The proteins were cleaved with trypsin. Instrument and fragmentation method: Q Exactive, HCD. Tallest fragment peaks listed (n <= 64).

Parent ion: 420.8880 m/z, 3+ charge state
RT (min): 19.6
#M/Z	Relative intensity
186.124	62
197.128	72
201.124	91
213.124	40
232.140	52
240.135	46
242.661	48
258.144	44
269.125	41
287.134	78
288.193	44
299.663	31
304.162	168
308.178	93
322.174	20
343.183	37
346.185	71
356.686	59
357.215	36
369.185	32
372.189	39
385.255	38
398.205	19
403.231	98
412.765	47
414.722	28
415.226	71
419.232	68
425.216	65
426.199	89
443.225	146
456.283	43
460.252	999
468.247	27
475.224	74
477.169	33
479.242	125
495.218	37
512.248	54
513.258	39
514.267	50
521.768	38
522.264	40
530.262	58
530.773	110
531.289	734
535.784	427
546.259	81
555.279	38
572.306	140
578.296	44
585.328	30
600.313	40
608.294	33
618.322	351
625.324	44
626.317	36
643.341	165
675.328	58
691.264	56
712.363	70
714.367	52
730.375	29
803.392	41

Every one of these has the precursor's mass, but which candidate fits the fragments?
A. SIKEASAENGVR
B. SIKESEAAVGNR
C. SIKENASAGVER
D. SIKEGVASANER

Option C, SIKENASAGVER. b and y ions with a match: 3 for A, 4 for B, 11 for C and 5 for D.

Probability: 0.99
Fragment annotation: {"201.12": "b2+", "287.13": "y2-NH3+", "304.16": "y2+", "322.17": "b6++", "356.69": "b7-H2O++", "372.19": "int KEN", "403.23": "y3+", "443.23": "y4-NH3+", "460.25": "y4+", "514.27": "y5-NH3+", "521.77": "y10-H2O++", "522.26": "y10-NH3++", "530.77": "y10++", "531.29": "y5+", "555.28": "b5-NH3+", "572.31": "b5+", "600.31": "y6-H2O+", "618.32": "y6+", "626.32": "b6-NH3+", "643.34": "b6+", "712.36": "b7-H2O+", "730.38": "b7+"}
Apparently also in the isolation window: KEVVEEAENGR [z=3] - y2+ 232.14, b2+ 258.14, y3+ 346.19, b3+ 357.22, b4+ 456.28, y4+ 475.22, b5+ 585.33, b6+ 714.37